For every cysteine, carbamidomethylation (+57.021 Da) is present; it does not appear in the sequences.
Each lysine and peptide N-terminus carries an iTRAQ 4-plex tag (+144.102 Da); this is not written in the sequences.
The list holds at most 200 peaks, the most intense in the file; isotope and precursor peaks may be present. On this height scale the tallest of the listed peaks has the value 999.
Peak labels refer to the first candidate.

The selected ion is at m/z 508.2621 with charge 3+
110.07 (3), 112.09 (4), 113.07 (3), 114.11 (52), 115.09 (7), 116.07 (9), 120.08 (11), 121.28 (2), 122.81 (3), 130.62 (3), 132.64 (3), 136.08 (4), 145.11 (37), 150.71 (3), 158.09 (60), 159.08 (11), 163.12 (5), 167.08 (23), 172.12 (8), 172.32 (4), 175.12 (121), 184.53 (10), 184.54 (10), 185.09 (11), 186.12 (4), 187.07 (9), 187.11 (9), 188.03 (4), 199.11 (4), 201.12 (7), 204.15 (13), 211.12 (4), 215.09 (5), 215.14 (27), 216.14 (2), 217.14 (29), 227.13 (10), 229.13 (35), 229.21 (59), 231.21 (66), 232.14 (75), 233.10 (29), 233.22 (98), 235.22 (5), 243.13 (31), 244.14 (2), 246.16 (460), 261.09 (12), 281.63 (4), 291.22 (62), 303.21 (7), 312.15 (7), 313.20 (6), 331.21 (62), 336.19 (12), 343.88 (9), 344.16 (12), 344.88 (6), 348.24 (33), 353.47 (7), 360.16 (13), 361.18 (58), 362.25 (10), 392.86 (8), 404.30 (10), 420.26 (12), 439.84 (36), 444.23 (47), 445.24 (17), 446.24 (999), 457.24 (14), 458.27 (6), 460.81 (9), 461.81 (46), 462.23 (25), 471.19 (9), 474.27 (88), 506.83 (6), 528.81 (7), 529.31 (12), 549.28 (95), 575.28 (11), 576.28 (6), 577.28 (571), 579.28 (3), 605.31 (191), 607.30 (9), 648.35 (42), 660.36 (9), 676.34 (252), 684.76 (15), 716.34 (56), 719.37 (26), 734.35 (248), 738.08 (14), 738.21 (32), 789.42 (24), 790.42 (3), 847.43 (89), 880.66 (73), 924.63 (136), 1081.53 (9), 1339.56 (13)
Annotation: 175.12 = y1 +R | 246.16 = y2 +A | 361.18 = y3 +D | 474.27 = y4 +L | 605.31 = y5 +M | 734.35 = y6 +E | 847.43 = y7 +I | 232.14 = b1 +S | 331.21 = b2 +V | 446.24 = b3 +D | 577.28 = b4 +M | 676.34 = b5 +V | 789.42 = b6 +I | 158.09 = y1-NH3 | 229.13 = y2-NH3 | 344.16 = y3-NH3 | 457.24 = y4-NH3 | 716.34 = y6-H2O | 313.20 = b2-H2O | 204.15 = a1 | 303.21 = a2 | 549.28 = a4 | 648.35 = a5 | 159.08 = internal-DA-CO | 187.07 = internal-DA | 215.14 = internal-IE-CO | 233.10 = internal-EM-CO | 243.13 = internal-IE | 261.09 = internal-EM | 360.16 = internal-MLD | 112.09 = imm. R-NH3 | 145.11 = tag ion | 114.11 = tag reporter | 216.14 = internal-IE-CO isotope | 244.14 = internal-IE isotope | 790.42 = b6 isotope
Top hit: SVDMVIEMLDAR
Estimated confidence: 0.99
Modified residues: only the fixed ones | Elemental formula: C61[13C]3H111N16[15N]O21S2 | Share of listed intensity explained: 76% | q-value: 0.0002 | Order not shown by the fragments: none

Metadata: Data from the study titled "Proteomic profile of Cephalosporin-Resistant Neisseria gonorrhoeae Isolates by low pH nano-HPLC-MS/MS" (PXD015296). Species of origin: Neisseria gonorrhoeae. Sample details: material: cells; medium: GC agar; time: 20 h growth; extract: whole-cell lysate, tryptic peptides; itraq channels: reference strain ATCC 49226 (114) and three cephalosporin-resistant clinical isolates (115, 116, 117). The digesting enzyme was trypsin. The instrument was Q Exactive.